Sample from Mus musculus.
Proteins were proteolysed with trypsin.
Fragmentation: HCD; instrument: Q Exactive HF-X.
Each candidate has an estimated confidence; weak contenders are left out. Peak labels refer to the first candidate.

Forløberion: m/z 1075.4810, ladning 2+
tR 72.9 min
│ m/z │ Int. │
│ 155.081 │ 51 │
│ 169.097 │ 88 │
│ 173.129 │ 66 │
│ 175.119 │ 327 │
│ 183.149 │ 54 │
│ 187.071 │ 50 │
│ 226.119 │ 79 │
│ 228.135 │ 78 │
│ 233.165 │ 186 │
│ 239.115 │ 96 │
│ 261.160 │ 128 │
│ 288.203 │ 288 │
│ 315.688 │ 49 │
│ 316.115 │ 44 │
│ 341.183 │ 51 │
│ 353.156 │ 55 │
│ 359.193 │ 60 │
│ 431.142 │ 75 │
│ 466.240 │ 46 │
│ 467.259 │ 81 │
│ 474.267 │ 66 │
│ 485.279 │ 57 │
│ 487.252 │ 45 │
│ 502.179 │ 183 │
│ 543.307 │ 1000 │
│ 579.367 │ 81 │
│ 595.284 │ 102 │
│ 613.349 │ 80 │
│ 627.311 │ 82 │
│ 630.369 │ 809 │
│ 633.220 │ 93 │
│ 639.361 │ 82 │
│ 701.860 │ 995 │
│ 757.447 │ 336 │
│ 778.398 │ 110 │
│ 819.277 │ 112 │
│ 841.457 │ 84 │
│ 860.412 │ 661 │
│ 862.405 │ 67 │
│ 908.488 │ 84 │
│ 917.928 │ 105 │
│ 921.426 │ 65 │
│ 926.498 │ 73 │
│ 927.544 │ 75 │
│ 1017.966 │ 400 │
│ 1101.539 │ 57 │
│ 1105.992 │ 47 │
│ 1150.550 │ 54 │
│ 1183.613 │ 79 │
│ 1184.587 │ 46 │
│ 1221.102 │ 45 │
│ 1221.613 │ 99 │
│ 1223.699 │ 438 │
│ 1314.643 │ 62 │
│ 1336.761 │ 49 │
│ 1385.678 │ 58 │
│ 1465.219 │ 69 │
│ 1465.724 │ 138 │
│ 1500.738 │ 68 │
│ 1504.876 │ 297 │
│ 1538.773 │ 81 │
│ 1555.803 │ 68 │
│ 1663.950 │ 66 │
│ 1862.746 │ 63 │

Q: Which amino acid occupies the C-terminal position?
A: Arginine (R)

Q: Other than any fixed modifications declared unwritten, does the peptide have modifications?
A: No, none to report.

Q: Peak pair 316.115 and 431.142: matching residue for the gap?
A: It works out to 115.027, which fits aspartate (D) (residue mass 115.027).

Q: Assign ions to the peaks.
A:
- 175.12: y1
- 288.20: y2
- 630.37: y5
- 543.31: y10++
- 701.86: y13++
- 860.41: y16++
- 917.93: y17++
- 1017.97: y19++
- 187.07: b2
- 316.12: b3
- 431.14: b4
- 502.18: b5
- 633.22: b6
- 819.28: b8
- 1862.75: b18
- 841.46: y7-NH3
- 1183.61: y11-NH3
- 1314.64: y12-NH3
- 1385.68: y13-NH3
- 228.14: internal-GAV

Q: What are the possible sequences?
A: {"DAEDAMDAMDGAVLDGRELR": "99%"}
Another precursor seems to contribute: GSITQGTPALPQAGIPTEALVK [z=2] - b4 359.19, b5 487.25, y7 757.45, b10 926.50, y12 1223.70, y15 1504.88